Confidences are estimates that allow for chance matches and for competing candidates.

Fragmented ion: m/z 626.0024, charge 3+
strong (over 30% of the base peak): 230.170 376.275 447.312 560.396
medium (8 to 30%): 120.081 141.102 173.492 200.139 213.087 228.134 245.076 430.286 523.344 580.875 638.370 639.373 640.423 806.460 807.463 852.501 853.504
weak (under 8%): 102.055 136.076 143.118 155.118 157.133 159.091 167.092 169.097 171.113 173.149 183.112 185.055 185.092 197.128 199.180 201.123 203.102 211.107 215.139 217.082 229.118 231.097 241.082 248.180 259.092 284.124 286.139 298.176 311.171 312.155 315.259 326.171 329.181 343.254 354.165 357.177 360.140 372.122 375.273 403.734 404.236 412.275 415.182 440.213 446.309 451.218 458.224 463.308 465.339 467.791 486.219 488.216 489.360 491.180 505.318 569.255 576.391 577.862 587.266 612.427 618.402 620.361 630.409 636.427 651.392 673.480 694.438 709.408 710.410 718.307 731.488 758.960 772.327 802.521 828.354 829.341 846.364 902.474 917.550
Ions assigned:
102.055 immonium E
143.118 int GL-CO
171.113 int GL
197.128 int LT-H2O
200.139 a2+
201.123 int LD-CO
203.102 int TE-CO
211.107 b2-NH3+
213.087 int TE-H2O
215.139 int LT
217.082 int DE-CO
228.134 b2+
229.118 int LD
230.170 tag ion
231.097 int TE
241.082 int EE-H2O
245.076 int DE
259.092 int EE
286.139 int GLD
311.171 b3-H2O+
312.155 b3-NH3+
329.181 b3+
357.177 int AGLD
360.140 int TEE
376.275 y1+
415.182 int GLDE
430.286 y2-NH3+
440.213 b4-H2O+
447.312 y2+
458.224 b4+
491.180 int TEEM
560.396 y3+
569.255 b5-H2O+
587.266 b5+
673.480 y4+
718.307 b6+
802.521 y5+
828.354 b8-H2O+
829.341 b8-NH3+
846.364 b8+
917.550 y6+
Leading candidate: NLTEEMAGLDEIIAK(+229.16)
How sure: 99%
Formula: C78[13C]4H139N18[15N]O28S
Precursor mass error: -0.5 ppm
Matched intensity: 60%
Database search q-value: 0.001
Stretches of unproven order: N1-L2, A7-G8

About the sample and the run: The origin of the sample is Sus scrofa domesticus. The sample: strain: Large White; material: myocardial tissue. The digest was prepared with trypsin. Acquisition: HCD on Orbitrap Fusion.